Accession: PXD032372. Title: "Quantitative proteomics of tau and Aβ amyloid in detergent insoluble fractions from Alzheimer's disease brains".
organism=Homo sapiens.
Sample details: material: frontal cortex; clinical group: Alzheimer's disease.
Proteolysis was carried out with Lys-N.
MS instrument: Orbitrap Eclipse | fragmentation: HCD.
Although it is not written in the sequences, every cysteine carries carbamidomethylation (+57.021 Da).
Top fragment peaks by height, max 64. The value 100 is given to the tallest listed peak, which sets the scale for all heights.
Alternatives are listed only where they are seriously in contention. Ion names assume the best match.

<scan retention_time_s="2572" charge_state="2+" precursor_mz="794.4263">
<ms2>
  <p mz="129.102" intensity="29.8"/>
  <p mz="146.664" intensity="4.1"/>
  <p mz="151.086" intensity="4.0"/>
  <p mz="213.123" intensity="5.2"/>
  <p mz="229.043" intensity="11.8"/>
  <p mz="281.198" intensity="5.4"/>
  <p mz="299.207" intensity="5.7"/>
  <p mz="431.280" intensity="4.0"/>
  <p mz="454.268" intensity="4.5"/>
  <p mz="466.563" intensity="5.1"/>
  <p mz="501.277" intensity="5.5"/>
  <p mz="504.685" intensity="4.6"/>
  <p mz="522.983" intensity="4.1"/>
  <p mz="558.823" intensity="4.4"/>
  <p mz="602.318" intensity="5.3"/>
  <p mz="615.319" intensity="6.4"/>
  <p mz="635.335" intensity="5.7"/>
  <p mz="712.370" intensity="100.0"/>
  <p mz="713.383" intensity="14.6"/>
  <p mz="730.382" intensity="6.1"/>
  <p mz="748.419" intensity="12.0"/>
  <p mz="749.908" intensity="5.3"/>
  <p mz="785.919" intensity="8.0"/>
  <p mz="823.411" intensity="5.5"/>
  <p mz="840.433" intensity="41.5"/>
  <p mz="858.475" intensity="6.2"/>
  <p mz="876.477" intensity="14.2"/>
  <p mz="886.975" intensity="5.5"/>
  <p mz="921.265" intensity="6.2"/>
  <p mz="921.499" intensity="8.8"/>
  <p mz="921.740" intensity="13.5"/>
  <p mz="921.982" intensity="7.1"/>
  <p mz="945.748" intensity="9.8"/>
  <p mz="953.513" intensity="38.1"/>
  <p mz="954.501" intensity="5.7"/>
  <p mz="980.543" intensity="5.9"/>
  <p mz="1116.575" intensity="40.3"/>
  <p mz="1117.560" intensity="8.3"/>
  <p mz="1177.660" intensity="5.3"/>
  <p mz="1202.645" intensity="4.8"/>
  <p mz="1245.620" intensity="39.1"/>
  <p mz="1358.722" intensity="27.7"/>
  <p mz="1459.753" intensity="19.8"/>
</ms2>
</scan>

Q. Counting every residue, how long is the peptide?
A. Residue count: 14.

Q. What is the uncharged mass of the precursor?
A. The m/z less the proton mass (1.00728), all multiplied by 2, is 1586.838 Da.

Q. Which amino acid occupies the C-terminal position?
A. Alanine, A.

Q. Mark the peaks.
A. [(712.37, "y7"), (840.43, "y8"), (1116.58, "y10"), (1245.62, "y11"), (953.51, "y9"), (1358.72, "y12"), (1459.75, "y13"), (876.48, "b7"), (748.42, "b6"), (785.92, "precursor-NH3++"), (615.32, "y6"), (858.48, "b7-H2O"), (730.38, "y13++"), (635.34, "b5"), (823.41, "y8-NH3"), (501.28, "y5"), (749.91, "b13++"), (213.12, "b2-NH3"), (454.27, "b4-H2O")]

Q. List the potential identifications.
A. KTIEYLQPNPASRA
Assignment confidence: 99%